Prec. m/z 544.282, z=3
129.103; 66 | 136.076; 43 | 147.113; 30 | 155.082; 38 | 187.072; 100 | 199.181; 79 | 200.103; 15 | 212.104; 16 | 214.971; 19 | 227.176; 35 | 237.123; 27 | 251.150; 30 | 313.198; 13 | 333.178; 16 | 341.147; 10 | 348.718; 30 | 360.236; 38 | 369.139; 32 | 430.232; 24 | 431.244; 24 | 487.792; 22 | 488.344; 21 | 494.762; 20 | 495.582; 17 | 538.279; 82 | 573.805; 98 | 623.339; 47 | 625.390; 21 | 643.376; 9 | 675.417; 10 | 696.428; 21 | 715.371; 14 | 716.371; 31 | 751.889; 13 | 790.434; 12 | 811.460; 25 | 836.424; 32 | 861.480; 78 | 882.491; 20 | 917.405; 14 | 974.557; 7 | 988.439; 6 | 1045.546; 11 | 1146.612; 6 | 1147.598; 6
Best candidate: QAGEVTYADAHKGRK
Est. probability: 0.99
PTMs: none | Molecular formula: C69H111N23O23 | Explained intensity: 57% | Bond coverage: 11 of 14 | From protein: Serine/arginine-rich splicing factor 4 (Srsf4, Q8VE97) | Taxon: Mus musculus | Residues whose order the peaks leave open: G3-E4, H11-K12, G13-R14
Interpreted peaks: 147.113 is y1, 360.236 is y3, 625.390 is y5, 313.198 is y5++, 696.428 is y6, 348.718 is y6++, 811.460 is y7, 882.491 is y8, 1045.546 is y9, 1146.612 is y10, 573.805 is y10++, 623.339 is y11++, 716.371 is y13++, 751.889 is y14++, 200.103 is b2, 129.103 is y1-H2O, 369.139 is b4-NH3, 917.405 is b9-H2O, 988.439 is b10-H2O, 538.279 is precursor-H2O+++, 187.072 is internal GE, 136.076 is Imm-Y

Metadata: This sample is of Mus musculus origin. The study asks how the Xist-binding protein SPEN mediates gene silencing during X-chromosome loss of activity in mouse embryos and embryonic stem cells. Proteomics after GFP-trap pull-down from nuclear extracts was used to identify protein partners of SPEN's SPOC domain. Sample conditions: material: nuclear extract; extract: GFP-trap immunoprecipitate. The peptides result from digestion with trypsin. MS instrument: Q Exactive HF-X | fragmentation: HCD.